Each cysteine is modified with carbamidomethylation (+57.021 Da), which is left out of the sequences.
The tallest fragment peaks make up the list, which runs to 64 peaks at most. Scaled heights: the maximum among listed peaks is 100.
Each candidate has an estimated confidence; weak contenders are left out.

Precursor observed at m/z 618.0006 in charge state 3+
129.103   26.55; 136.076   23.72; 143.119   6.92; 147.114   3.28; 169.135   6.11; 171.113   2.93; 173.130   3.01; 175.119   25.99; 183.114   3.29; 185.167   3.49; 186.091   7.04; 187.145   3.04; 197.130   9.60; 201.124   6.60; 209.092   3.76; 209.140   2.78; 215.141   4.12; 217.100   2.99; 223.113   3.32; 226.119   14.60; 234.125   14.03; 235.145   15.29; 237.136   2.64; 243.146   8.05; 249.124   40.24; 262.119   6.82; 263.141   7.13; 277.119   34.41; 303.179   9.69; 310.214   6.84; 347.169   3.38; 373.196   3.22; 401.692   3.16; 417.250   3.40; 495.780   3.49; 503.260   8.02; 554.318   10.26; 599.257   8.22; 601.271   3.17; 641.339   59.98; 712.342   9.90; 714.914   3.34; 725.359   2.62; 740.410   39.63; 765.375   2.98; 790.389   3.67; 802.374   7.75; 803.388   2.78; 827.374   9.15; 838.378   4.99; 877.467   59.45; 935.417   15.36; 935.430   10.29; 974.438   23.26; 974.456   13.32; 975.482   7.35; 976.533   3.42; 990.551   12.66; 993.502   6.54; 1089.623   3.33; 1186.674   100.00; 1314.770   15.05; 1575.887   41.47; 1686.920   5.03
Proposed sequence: FEFNKPVIHVSHLER, probability 99%
Modified residues: none
Formula: C86H130N24O22
Calculated monoisotopic mass: 1850.9792 Da
Mass error: +0.4 ppm
Matched intensity: 62%
Backbone bonds with an ion: 11 of 14
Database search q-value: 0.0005
From protein: Dolichyl-diphosphooligosaccharide--protein glycosyltransferase subunit 1 (SMACR_05819, A0A8S8ZKJ2)
Location: 243-257
Taxon: Sordaria macrospora
Neutral mass: 1850.980 Da
Peak identities: 169.135 (internal PV-CO); 175.119 (y1); 197.130 (internal PV); 209.140 (internal HV-CO); 234.125 (internal FN-CO); 237.136 (internal HV); 243.146 (internal NK); 249.124 (a2); 262.119 (internal FN); 277.119 (b2); 310.214 (internal PVI); 417.250 (y3); 495.780 (y8^2); 641.339 (y5); 714.914 (y12^2); 740.410 (y6); 877.467 (y7); 990.551 (y8); 1089.623 (y9); 1186.674 (y10); 1314.770 (y11); 1575.887 (y13); 1686.920 (y14-H2O)

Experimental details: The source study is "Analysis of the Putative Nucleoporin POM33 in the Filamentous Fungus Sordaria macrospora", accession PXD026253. The sample was prepared from Sordaria macrospora. The sample: material: mycelium; medium: biomalt maize medium (BMM), liquid; time: 3 days growth; extract: anti-TagRFP-T pulldown, in-gel tryptic digest. Proteins were proteolysed with trypsin. Instrument | Q Exactive HF. Multiply charged fragments may be listed at their singly charged m/z, since the data were charge-deconvoluted.